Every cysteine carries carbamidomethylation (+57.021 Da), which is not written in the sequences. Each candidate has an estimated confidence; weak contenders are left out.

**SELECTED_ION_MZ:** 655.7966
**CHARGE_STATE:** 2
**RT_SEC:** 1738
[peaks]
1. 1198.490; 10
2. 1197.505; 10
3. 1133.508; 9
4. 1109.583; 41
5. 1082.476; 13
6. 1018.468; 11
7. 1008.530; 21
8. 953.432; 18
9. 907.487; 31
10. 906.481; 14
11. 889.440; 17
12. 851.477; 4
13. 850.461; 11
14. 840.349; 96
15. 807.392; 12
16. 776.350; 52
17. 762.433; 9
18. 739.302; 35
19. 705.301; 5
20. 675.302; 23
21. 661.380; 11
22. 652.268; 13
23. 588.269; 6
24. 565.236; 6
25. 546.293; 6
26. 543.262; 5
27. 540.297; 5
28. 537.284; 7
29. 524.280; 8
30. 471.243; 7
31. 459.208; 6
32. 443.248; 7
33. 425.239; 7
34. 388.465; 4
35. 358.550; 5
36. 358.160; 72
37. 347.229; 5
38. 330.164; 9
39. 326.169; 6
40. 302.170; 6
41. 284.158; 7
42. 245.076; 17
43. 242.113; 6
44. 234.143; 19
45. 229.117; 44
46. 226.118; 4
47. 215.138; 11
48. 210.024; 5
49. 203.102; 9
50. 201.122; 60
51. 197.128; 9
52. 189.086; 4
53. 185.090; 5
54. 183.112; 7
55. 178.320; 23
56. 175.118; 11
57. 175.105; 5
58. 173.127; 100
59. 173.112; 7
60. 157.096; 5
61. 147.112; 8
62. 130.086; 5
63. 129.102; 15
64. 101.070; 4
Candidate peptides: {"IDEITSSEM[Oxidation]NR": 0.99}
Molecular formula: C51H87N15O23S | Mass error: -2.6 ppm | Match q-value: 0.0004 | Observed mass: 1309.579 Da | Order taken from the database: E8-N10
Peak identities: y1 = 175.118, y4 = 565.236, y5 = 652.268, y6 = 739.302, y7 = 840.349, y8 = 953.432, y9 = 1082.476, y10 = 1197.505, b2 = 229.117, b3 = 358.160, b4 = 471.243, y5-CH4SO = 588.269, y6-CH4SO = 675.302, y7-CH4SO = 776.350, y10-CH4SO = 1133.508, a2 = 201.122, a3 = 330.164, a4 = 443.248, int(DEIT) = 459.208
Likely co-fragmented peptide: TVTTGSTGGTVISK/2 at m/z 654.85, with y1 = 147.112, y2 = 234.143, b3 = 302.170, y3 = 347.229, y8 = 762.433, y10 = 906.481

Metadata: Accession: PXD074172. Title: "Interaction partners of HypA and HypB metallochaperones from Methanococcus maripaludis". The sample was obtained from Methanococcus maripaludis. Recorded for this sample: material: Strep-Tactin affinity-purified protein complexes. The digestion used trypsin. The spectra were recorded on Orbitrap Fusion Lumos.